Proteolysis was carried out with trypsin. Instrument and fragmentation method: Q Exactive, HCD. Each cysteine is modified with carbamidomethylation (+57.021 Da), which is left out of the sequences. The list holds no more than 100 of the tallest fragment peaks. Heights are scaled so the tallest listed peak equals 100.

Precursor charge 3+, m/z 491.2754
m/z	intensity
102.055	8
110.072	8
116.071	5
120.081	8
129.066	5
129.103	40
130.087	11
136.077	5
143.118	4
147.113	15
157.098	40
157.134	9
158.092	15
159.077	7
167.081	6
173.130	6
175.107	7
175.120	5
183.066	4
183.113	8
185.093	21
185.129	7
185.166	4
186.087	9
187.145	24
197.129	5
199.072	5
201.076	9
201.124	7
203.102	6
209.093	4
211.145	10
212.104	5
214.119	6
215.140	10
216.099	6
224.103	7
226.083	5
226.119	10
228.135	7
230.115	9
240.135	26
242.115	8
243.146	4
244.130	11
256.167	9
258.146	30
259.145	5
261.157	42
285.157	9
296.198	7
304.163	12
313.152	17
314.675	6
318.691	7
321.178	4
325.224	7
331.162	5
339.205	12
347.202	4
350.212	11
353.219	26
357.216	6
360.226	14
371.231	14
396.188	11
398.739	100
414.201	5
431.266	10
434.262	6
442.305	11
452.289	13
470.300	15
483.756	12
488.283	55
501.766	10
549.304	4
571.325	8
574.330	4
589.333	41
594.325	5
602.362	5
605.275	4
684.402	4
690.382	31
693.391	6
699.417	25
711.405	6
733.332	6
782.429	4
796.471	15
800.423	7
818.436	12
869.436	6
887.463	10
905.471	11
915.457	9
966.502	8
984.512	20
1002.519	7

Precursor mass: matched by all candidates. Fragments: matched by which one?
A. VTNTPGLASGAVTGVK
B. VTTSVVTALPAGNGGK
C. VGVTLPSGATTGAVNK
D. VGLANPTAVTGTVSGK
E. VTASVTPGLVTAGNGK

VGVTLPSGATTGAVNK, candidate C. How many b and y ions match? 2 for A, 3 for B, 16 for C, 2 for D and 2 for E.

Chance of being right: 0.99
Assignments: a2 = 129.10, y1-NH3 = 130.09, y1 = 147.11, b2 = 157.10, GAT-H2O internal = 212.10, SGA internal = 216.10, PSG-H2O internal = 224.10, GAV internal = 228.14, GAT internal = 230.12, GVT-H2O internal = 240.14, PSG internal = 242.12, y2-H2O = 243.15, y2-NH3 = 244.13, b3 = 256.17, GVT internal = 258.15, y2 = 261.16, AVN internal = 285.16, PSGA internal = 313.15, GATT internal = 331.16, b4-H2O = 339.21, b4 = 357.22, y3 = 360.23, GVTL internal = 371.23, PSGAT internal = 414.20, y4 = 431.27, a5 = 442.31, b5-H2O = 452.29, b5 = 470.30, y5 = 488.28, y11++ = 501.77, y12-H2O++ = 549.30, y6-H2O = 571.33, y6 = 589.33, y7 = 690.38, b8-H2O = 693.39, b8 = 711.41, y9-H2O = 800.42, y9 = 818.44, y10-H2O = 887.46, y10 = 905.47, y11-H2O = 984.51, y11 = 1002.52